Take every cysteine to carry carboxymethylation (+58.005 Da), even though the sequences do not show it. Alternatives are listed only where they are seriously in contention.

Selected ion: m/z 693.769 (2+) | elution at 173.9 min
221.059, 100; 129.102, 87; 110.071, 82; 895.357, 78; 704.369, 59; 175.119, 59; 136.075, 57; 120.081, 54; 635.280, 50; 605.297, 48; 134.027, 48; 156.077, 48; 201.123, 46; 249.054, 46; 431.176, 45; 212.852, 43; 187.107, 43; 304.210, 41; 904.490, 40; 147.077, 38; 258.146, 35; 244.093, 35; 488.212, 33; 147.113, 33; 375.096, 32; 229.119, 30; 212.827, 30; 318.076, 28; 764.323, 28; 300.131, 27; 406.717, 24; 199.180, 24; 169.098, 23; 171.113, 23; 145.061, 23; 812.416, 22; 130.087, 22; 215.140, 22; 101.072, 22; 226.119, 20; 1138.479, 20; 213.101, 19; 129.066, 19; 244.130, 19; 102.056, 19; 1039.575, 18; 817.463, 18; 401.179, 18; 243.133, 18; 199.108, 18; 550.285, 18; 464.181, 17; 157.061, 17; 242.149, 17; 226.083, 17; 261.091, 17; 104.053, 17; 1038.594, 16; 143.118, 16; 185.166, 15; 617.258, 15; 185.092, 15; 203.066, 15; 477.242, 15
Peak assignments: 156.077 (y1); 213.101 (y2); 300.131 (y3); 401.179 (y4); 488.212 (y5); 635.280 (y6); 764.323 (y7); 895.357 (y8); 1138.479 (y11); 249.054 (b2); 318.076 (b3-18); 375.096 (b4-18); 221.059 (a2); 226.119 (internal SGV-18); 244.130 (internal SGV); 102.056 (immonium E); 104.053 (immonium M); 110.071 (immonium H); 120.081 (immonium F)
Peptide: SCSGVMEFSTSGH
Conf.: secure
Molecular formula: C55H83N15O23S2; Calculated mass: 1385.5228 Da; Bonds covered: 9 of 12; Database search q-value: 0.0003; Neutral mass: 1385.523 Da; Specificity: one end was not made by the enzyme

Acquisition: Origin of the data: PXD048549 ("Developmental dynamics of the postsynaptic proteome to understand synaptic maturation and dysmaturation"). Species in the dataset: Callithrix jacchus and Mus musculus. The sample: health: normal; time: adult; extract: postsynaptic density fraction. Digestion of the proteins employed trypsin. Peptides were fragmented with HCD and the spectra were recorded on Q Exactive HF-X.